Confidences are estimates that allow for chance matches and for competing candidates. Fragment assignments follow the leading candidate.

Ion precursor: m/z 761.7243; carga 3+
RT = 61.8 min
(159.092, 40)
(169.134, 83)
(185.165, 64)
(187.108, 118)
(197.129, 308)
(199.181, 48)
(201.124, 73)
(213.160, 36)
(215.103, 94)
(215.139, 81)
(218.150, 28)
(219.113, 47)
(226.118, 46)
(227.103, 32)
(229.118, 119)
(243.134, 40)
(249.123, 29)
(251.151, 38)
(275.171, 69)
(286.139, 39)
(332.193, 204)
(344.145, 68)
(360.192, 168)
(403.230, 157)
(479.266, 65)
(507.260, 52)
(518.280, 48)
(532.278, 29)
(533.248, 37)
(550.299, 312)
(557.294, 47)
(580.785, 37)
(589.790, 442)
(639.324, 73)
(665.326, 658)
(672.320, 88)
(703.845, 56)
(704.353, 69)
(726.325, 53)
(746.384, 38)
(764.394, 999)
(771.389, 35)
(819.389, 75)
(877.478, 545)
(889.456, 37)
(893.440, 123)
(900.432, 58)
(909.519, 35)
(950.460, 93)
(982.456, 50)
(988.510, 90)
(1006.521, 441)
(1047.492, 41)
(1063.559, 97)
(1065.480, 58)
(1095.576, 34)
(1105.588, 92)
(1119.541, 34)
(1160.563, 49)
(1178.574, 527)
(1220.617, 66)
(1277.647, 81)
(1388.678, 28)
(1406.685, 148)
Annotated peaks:
a2+: 169.134
int IV-CO: 185.165
int DV-CO: 187.108
b2+: 197.129
y2-NH3+: 201.124
int IV: 213.160
int DV: 215.103
int EI-CO: 215.139
y2+: 218.150
int FA: 219.113
int LD: 229.118
int EI: 243.134
y3+: 275.171
int GLD: 286.139
y4+: 332.193
int DVE: 344.145
b3+: 360.192
y5+: 403.230
a4+: 479.266
b4+: 507.260
b9++: 532.278
y6+: 550.299
b10-H2O++: 580.785
b10++: 589.790
b11++: 639.324
y7+: 665.326
b12++: 703.845
b12++ isotope: 704.353
b6-H2O+: 746.384
b6+: 764.394
y9+: 877.478
b7+: 893.440
b8+: 950.460
y10-H2O+: 988.510
y10+: 1006.521
y11+: 1105.588
b10-H2O+: 1160.563
b10+: 1178.574
y12+: 1220.617
b11+: 1277.647
b12-H2O+: 1388.678
b12+: 1406.685
ID: [Delta:H(2)C(2)]-LGYFKEEGLDVEIVDFAGGAK (prob. 0.75); or something else (prob. 0.25)
Measured neutral mass: 2282.151 Da

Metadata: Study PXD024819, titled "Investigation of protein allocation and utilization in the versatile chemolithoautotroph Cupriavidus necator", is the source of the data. Taxon: Cupriavidus necator H16. Sample details: strain: H16 (DSM 428); genome: GCA_000009285.2; material: whole cells; setting: chemostat steady state; medium: minimal medium, ammonium limitation (fructose carbon source); dilution rate: 0.20 per hour. The protein sample was treated with trypsin for digestion. Instrument: Q Exactive HF, HCD.